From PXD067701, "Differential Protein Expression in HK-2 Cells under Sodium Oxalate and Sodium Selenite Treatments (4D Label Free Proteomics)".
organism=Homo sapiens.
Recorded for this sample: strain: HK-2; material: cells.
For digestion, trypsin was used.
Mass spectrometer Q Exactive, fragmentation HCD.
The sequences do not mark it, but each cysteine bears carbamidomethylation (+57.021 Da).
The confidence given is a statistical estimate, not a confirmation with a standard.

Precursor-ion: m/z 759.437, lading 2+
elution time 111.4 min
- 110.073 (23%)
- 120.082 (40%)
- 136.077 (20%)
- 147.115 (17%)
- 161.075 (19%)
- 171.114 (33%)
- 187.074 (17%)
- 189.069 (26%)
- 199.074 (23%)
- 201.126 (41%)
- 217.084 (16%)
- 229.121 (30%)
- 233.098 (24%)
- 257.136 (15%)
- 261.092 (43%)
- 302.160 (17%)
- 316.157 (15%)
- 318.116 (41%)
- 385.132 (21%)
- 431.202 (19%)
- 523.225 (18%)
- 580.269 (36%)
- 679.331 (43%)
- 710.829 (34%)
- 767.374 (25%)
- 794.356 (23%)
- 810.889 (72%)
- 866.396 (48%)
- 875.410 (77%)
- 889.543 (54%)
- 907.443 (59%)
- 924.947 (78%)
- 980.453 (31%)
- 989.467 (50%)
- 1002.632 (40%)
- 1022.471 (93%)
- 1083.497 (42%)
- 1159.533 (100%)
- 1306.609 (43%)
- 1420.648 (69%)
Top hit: ESEGLLSLTTQLVK, 75%
Annotated peaks:
147.12 → y1+
889.54 → y8+
1002.63 → y9+
217.08 → b2+
199.07 → b2-H2O+
385.13 → b4-H2O+